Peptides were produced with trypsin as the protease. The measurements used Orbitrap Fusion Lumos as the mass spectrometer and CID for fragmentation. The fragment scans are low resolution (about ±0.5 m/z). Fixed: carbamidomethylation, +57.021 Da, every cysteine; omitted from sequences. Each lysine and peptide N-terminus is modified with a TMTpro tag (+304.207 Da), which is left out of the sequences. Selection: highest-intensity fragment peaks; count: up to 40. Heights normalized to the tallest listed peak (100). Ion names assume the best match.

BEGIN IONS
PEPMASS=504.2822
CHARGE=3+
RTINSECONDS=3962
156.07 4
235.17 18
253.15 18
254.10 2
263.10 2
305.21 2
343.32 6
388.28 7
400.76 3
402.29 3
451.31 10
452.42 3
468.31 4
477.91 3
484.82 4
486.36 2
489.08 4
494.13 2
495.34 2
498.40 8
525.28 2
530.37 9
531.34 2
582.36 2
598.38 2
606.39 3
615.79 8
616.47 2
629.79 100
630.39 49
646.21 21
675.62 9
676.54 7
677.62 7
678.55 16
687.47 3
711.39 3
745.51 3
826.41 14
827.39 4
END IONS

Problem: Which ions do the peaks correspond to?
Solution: 156.07 y1 +H | 253.15 y2 +P | 400.76 y4²⁺ +DK | 468.31 b1 +Y | 525.28 b2 +G | 711.39 b3 +W | 826.41 b4 +D | 629.79 b5²⁺ +K | 678.55 b6²⁺ +P | 235.17 y2-H2O | 498.40 p-H2O³⁺ | 827.39 b4 13C

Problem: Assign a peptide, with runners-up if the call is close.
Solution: YGWDKPH [confident]

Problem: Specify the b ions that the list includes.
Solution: b1, b2, b3, b4, b5 and b6.

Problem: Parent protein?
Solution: Branched-chain-amino-acid aminotransferase, cytosolic (Bcat1, P54690), residues 91 to 97; the same sequence is also encoded elsewhere (other genes: 1).

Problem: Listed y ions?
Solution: y1, y2 and y4.

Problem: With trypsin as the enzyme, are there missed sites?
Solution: No missed sites.